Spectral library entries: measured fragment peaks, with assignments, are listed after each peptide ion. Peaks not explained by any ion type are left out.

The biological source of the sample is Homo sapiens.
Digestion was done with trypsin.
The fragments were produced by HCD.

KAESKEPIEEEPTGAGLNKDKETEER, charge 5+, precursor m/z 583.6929
231.098 14 int ET
304.164 49 y2
534.255 54 y4
562.779 15 b10-NH3²⁺
571.292 19 b10²⁺
574.781 37 y9²⁺
626.804 16 b11-H2O²⁺
635.815 65 b11²⁺
655.342 34 b6-H2O
656.335 37 b6-NH3
659.835 88 y11²⁺
663.296 36 y5
673.340 16 b6
695.359 16 y12²⁺
723.862 100 y13²⁺
774.388 51 y14²⁺
791.385 69 y6
822.919 33 y15²⁺
906.422 92 y7
1034.519 34 y8
1148.552 13 y9
Assignment confidence: secure

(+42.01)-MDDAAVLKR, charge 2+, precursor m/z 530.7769
104.053 50 M immonium
146.063 92 a1
174.058 100 b1
175.119 69 y1
242.150 8 int AAV
289.085 18 b2
302.098 20 int DDA
303.212 10 y2
329.223 22 y6²⁺
404.111 42 b3
416.296 37 y3
444.252 19 y8²⁺
475.147 24 b4
515.366 49 y4
546.182 9 b5
586.402 66 y5
657.439 54 y6
772.470 47 y7
887.493 76 y8
Assignment confidence: secure

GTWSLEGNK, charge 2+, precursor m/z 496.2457
129.102 23 y1-H2O
130.086 6 y1-NH3
131.081 17 a2
147.113 6 y1
159.077 14 b2
159.091 97 W immonium
173.128 2 int SL-CO
201.123 2 int SL
261.155 8 y2
274.118 3 int WS
318.177 29 y3
327.145 9 b3-H2O
408.699 21 y7-NH3²⁺
414.179 2 b4-H2O
417.211 7 y7²⁺
429.208 10 y4-H2O
432.191 2 b4
447.219 26 y4
487.238 6 p-H2O²⁺
560.305 33 y5
629.326 6 y6-H2O
630.311 3 y6-NH3
647.336 100 y6
656.309 2 b6-H2O
815.400 3 y7-H2O
833.415 46 y7
Assignment confidence: secure

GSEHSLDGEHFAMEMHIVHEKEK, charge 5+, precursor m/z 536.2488
102.055 19 E immonium
104.053 17 M immonium
110.071 100 H immonium
120.081 44 F immonium
129.102 53 y1-H2O
130.086 11 y1-NH3
145.060 7 b2
147.112 19 y1
258.143 15 y2-H2O
276.161 10 y2
340.527 7 y8³⁺
383.165 9 b8-H2O²⁺
384.206 10 y9³⁺
441.753 12 y7²⁺
510.283 23 y8²⁺
525.224 11 b10²⁺
532.644 15 p-H2O⁵⁺
532.843 19 p-NH3⁵⁺
533.045 13 p-NH3⁵⁺ M+1
575.801 8 y9²⁺
589.282 9 y14³⁺
589.620 10 y14³⁺ M+1
598.753 8 b11²⁺
599.249 10 b16³⁺
634.267 22 b12²⁺
640.324 8 y10²⁺
670.344 10 y5
689.650 9 y17³⁺
705.844 11 y11²⁺
726.306 10 b7
741.362 10 y12²⁺
764.305 14 b14²⁺
769.417 14 y6
882.496 10 y7
Assignment confidence: secure

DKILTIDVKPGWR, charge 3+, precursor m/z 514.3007
159.091 27 W immonium
175.119 63 y1
187.144 46 int LT-CO
197.128 17 int LT-H2O
199.180 47 int IL-CO
215.138 47 int LT
226.119 100 b2-H2O
227.175 26 int IL
228.169 24 int VK
244.129 80 b2
258.140 51 y4²⁺
310.211 24 int ILT-H2O
322.186 27 y5²⁺
328.223 21 int ILT
329.218 14 a3
330.165 34 int TID
339.203 41 b3-H2O
357.213 58 b3
371.720 20 y6²⁺
418.218 22 y3
429.233 37 y7²⁺
443.249 19 int LTID
470.295 21 b4
485.778 45 y8²⁺
498.242 29 y4-NH3
536.301 56 y9²⁺
553.333 15 b5-H2O
592.844 82 y10²⁺
640.379 19 y11-H2O²⁺
643.366 75 y5
649.388 38 y11²⁺
742.434 60 y6
799.456 25 b7
857.461 85 y7
970.538 31 y8
1071.589 36 y9
Assignment confidence: secure